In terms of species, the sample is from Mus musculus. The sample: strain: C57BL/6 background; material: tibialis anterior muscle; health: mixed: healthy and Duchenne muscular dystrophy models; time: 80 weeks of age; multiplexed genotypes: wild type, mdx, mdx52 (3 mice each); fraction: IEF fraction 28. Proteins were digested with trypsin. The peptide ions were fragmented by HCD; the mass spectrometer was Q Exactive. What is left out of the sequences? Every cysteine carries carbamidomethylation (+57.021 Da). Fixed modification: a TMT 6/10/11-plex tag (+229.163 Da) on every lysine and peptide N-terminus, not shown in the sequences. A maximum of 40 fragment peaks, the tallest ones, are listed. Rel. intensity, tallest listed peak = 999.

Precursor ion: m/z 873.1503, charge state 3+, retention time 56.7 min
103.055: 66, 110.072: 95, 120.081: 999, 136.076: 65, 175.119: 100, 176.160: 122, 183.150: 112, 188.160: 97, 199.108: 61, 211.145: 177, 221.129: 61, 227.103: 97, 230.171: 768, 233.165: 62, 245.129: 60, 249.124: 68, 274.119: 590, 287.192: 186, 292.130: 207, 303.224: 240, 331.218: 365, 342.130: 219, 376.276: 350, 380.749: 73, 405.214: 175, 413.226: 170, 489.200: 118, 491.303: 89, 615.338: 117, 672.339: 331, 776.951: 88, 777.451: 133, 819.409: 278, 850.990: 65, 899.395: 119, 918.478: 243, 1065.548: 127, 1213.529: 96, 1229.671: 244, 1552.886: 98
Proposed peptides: {"TPEDFVFPLLPNEELRDK": "99%"}
PTMs: only the fixed ones
Elemental formula: C115[13C]8H191N25[15N]2O35
Calculated mass: 2616.4205 Da
Precursor error: +3.3 ppm
Bonds covered: 9 of 17
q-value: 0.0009
From protein: E3 ubiquitin-protein ligase ARIH2 (Arih2, Q9Z1K6)
Location: 191-208
Peak labels: 120.081 [F immonium], 183.150 [PL-CO internal], 199.108 [PE-CO internal], 211.145 [PL internal], 227.103 [PE internal], 230.171 [whole tag], 245.129 [FP internal], 303.224 [a1], 331.218 [b1], 342.130 [PED internal], 376.276 [y1], 380.749 [y4 2+], 489.200 [PEDF internal], 491.303 [y2], 615.338 [y8 2+], 672.339 [b4], 776.951 [y11 2+], 777.451 [y11 2+ iso1], 819.409 [b5], 918.478 [b6], 1065.548 [b7], 1229.671 [y8], 1552.886 [y11]